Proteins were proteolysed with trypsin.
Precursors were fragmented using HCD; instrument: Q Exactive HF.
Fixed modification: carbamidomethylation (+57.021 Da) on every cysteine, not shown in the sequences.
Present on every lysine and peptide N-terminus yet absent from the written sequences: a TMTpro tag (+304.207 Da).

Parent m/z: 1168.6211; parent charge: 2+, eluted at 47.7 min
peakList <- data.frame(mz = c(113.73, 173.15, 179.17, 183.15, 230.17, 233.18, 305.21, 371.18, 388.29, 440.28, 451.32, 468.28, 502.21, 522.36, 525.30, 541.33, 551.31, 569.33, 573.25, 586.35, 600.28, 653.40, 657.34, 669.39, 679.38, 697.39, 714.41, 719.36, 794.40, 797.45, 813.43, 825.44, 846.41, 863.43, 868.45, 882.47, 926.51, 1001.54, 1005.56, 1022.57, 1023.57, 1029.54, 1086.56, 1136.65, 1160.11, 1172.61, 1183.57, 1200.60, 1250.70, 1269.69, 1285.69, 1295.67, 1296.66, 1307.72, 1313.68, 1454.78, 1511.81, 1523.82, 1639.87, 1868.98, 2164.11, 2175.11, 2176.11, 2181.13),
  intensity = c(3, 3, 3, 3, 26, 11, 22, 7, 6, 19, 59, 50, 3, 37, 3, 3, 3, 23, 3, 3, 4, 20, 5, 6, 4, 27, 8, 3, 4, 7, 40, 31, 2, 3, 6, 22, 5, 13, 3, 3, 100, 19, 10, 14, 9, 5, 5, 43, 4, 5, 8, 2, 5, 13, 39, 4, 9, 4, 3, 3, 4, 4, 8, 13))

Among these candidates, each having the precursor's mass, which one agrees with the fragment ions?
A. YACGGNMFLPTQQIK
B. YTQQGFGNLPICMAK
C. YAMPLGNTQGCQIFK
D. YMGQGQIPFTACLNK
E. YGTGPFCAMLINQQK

B: YTQQGFGNLPICMAK.

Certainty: very high
Annotation: y1 = 451.32, y2 = 522.36, y3 = 653.40, y4 = 813.43, y5 = 926.51, y6 = 1023.57, y7 = 1136.65, y8 = 1250.70, y9 = 1307.72, y10 = 1454.78, y11 = 1511.81, y12 = 1639.87, y14 = 1868.98, b1 = 468.28, b2 = 569.33, b3 = 697.39, b4 = 825.44, b5 = 882.47, b6 = 1029.54, b7 = 1086.56, b8 = 1200.60, b9 = 1313.68, b11 = 1523.82, b2-18 = 551.31, b3-18 = 679.38, b8-17 = 1183.57, b9-18 = 1295.67, b9-17 = 1296.66, a1 = 440.28, a2 = 541.33, a3 = 669.39, a4 = 797.45, a6 = 1001.54, a8 = 1172.61, a9 = 1285.69, parent-17^2+ = 1160.11, int PIC = 371.18, int PICM = 502.21, int PICMA = 573.25, cleaved tag = 305.21